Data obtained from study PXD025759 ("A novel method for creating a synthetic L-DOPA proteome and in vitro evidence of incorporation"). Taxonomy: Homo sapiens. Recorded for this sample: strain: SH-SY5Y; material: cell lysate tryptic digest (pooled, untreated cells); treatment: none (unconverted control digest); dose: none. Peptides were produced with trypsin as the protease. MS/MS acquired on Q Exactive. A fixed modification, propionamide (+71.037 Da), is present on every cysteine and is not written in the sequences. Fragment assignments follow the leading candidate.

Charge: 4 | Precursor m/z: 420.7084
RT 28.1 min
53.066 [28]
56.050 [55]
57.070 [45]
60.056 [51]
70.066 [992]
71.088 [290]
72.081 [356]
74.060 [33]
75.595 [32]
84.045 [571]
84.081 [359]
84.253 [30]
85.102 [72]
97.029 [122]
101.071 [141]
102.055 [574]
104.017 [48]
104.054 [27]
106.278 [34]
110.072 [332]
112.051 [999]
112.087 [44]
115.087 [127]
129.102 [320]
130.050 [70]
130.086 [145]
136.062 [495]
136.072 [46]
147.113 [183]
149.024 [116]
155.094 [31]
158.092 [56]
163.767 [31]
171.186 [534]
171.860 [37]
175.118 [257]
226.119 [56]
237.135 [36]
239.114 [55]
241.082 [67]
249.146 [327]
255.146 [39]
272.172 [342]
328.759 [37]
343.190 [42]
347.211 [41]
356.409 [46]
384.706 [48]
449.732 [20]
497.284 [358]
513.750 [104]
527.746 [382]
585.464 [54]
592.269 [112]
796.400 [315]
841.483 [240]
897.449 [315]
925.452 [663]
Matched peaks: 175.118 [y1 +R], 272.172 [y2 +P], 497.284 [y4 +PQ], 249.146 [y4(2+)], 796.400 [b6], 925.452 [b7 +E], 527.746 [b8(2+) +E], 592.269 [b9(2+) +E], 158.092 [y1-17], 255.146 [y2-17], 897.449 [a7], 70.066 [immonium P], 84.045 [immonium E-18], 101.071 [immonium Q], 102.055 [immonium E], 112.087 [immonium R-17]
What it could be:
1. RRPEEQEEEPQPR, 0.99
Calculated mass: 1678.8023 Da | Share of listed intensity explained: 48% | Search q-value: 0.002 | Residues the ladder does not order: R1-Q6, P10-Q11